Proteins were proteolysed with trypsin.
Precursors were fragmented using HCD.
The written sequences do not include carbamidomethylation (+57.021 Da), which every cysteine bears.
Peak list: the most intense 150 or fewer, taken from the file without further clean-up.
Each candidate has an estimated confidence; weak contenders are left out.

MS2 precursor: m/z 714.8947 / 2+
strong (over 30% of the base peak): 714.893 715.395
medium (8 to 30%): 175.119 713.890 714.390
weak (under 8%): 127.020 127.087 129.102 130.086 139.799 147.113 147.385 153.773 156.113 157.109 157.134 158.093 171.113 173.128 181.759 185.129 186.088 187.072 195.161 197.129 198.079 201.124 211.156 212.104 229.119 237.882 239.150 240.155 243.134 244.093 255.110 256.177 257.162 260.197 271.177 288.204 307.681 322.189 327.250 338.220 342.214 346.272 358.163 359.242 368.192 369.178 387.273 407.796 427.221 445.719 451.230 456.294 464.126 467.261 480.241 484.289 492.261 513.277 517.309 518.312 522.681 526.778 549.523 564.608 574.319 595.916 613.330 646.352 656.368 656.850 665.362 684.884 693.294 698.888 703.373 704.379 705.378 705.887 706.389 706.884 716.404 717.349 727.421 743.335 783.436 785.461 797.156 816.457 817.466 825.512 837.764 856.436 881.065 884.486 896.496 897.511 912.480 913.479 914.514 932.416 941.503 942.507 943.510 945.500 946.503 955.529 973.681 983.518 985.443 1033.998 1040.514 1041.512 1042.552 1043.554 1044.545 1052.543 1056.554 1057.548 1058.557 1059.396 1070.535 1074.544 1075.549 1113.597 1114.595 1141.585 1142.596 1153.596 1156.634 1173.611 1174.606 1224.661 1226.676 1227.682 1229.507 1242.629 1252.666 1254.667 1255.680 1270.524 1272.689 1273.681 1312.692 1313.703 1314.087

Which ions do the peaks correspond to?
175.119  y1 +R
288.204  y2 +L
359.242  y3 +A
517.309  y5 +AS
646.352  y6 +E
703.373  y7 +G
816.457  y8 +L
945.500  y9 +E
1074.544  y10 +E
1173.611  y11 +V
665.362  y12^2 +R
256.177  b2 +VR
484.289  b4 +VE
613.330  b5 +E
783.436  b7 +LG
912.480  b8 +E
983.518  b9 +A
492.261  b9^2
1141.585  b11 +SA
1254.667  b12 +L
157.109  y1-H2O
158.093  y1-NH3
271.177  y2-NH3
342.214  y3-NH3
1312.692  y12-NH3
656.850  y12-NH3^2
239.150  b2-NH3
338.220  b3-NH3
467.261  b4-NH3
1052.543  b10-H2O
526.778  b10-H2O^2
327.250  a3
456.294  a4
884.486  a8
1113.597  a11
1226.676  a12
705.887  precursor-H2O^2
714.893  precursor^2
157.134  AL-CO internal
171.113  LG internal
185.129  AL internal
187.072  GE internal
201.124  VE-CO internal
229.119  VE internal
243.134  EL internal
358.163  VEE internal
240.155  b2-NH3 M+1
518.312  y5 M+1
704.379  y7 M+1
706.389  precursor-H2O^2 M+1
715.395  precursor^2 M+1
817.466  y8 M+1
913.479  b8 M+1
946.503  y9 M+1
1075.549  y10 M+1
1114.595  a11 M+1
1142.596  b11 M+1
1174.606  y11 M+1
1227.682  a12 M+1
1255.680  b12 M+1
1313.703  y12-NH3 M+1

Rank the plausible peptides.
{"VRVEELGEASALR": "very strong, 99%"}

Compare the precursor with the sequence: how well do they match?
The expected m/z is 714.8939, making the error +1.1 ppm.